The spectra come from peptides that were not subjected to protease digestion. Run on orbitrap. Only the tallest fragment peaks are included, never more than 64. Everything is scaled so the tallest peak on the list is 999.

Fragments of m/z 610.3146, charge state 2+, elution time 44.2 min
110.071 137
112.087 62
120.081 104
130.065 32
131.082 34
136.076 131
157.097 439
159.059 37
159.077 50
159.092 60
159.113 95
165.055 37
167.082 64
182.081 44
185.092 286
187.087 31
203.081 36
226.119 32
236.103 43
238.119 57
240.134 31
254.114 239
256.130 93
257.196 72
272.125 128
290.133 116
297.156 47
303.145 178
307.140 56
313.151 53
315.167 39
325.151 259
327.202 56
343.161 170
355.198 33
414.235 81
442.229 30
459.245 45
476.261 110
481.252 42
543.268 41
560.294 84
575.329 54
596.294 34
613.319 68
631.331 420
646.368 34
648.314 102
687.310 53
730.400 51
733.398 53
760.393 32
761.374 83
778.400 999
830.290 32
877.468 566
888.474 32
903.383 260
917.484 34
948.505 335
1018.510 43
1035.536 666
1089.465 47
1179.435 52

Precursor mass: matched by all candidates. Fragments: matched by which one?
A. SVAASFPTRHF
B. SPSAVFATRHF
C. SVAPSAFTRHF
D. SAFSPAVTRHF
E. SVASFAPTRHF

The answer is B. Matches among the b and y ions: 5 for A, 13 for B, 8 for C, 8 for D and 5 for E.

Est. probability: 99%
Matched peaks:
303.145 → y2
459.245 → y3
560.294 → y4
631.331 → y5
778.400 → y6
877.468 → y7
948.505 → y8
1035.536 → y9
185.092 → b2
272.125 → b3
343.161 → b4
442.229 → b5
917.484 → b9
543.268 → y4-NH3
613.319 → y5-H2O
760.393 → y6-H2O
1018.510 → y9-NH3
167.082 → b2-H2O
254.114 → b3-H2O
325.151 → b4-H2O
157.097 → a2
315.167 → a4
414.235 → a5
131.082 → int SA-CO
159.077 → int SA
238.119 → int PSA-H2O
256.130 → int PSA
355.198 → int PSAV
476.261 → int FATR
110.071 → imm. H
112.087 → imm. R-NH3
120.081 → imm. F